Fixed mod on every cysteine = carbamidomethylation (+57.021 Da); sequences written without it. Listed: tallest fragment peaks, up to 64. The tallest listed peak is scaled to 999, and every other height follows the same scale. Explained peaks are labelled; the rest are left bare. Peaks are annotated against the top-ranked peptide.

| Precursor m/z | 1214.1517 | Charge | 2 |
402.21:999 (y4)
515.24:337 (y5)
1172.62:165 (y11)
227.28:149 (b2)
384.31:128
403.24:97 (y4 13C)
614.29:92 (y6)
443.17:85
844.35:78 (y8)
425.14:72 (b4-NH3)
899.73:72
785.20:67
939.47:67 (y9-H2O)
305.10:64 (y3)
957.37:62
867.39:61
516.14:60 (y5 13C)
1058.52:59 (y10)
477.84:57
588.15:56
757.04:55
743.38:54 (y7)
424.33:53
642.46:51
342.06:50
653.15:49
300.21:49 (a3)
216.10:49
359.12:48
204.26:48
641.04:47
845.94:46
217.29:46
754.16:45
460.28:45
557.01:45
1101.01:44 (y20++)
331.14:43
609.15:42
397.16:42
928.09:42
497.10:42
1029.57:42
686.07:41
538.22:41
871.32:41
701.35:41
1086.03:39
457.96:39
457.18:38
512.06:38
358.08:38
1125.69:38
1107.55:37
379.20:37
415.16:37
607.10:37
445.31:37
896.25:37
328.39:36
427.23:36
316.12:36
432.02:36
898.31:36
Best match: LITNDEVEDILNTLTEVLPTGK, firm, 99%
Chemical formula: C106H179N25O39
Matched intensity: 51%
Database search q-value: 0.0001
Species: Bacillus subtilis

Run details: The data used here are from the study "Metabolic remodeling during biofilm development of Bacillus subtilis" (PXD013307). Biological source: Bacillus subtilis subsp. subtilis NCIB 3610 = ATCC 6051 = DSM 10. Recorded for this sample: strain: NCIB 3610; material: pellicle biofilm cells; time: 32 h. The proteins were cleaved with trypsin. Fragmentation = HCD. Fragment masses are of low resolution, good to about 0.5 m/z.